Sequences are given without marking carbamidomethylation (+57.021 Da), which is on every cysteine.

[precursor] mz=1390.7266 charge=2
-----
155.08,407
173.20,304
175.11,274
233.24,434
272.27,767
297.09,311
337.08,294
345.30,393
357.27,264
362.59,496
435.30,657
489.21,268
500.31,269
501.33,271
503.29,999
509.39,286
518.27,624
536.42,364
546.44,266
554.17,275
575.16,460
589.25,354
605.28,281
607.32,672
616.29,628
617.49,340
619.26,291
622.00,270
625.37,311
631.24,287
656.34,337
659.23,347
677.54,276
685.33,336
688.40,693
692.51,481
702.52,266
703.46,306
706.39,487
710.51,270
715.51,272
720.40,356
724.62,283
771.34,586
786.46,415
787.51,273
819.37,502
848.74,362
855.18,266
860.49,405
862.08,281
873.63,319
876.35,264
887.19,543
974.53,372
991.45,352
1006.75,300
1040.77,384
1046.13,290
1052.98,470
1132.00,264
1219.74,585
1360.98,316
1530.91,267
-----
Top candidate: VGDYTVAIGNPYGLGETVTSGIISALGR
Match probability: 99%
Also possible: none
Molecular formula: C123H198N32O41
Monoisotopic mass: 2779.4392 Da
Bonds covered: 15 of 27
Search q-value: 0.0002
Source protein: Probable serine protease do-like (degP, P57322)
What each peak is:
503.29: y_5
272.27: b_3
688.40: b_7-H2O
435.30: b_4
616.29: y_6
518.27: b_5-H2O
819.37: b_8
706.39: b_7
786.46: y_8
345.30: y_3
974.53: y_10
536.42: b_5
873.63: y_9
1360.98: y_14
175.11: y_1
787.51: y_8 isotope
1530.91: y_16
876.35: b_9

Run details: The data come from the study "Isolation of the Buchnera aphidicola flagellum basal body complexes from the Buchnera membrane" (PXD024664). The analysed material came from Buchnera aphidicola str. APS (Acyrthosiphon pisum). Tests a procedure to isolate flagellum basal body complexes from the membrane of the aphid endosymbiont Buchnera aphidicola. Samples were taken at five successive purification steps (lysate, pH 10, first spin, third spin, final pellet) and analysed by proteomics to follow the enrichment of flagellum-related proteins. Sample conditions: strain: APS (symbiont of Acyrthosiphon pisum); material: Buchnera cells isolated from pea aphids; host: Acyrthosiphon pisum line LSR1, 4th instar. Enzymatic digestion was performed using trypsin. Instrument for these spectra: Orbitrap Fusion. The fragment scans are low resolution (about ±0.5 m/z).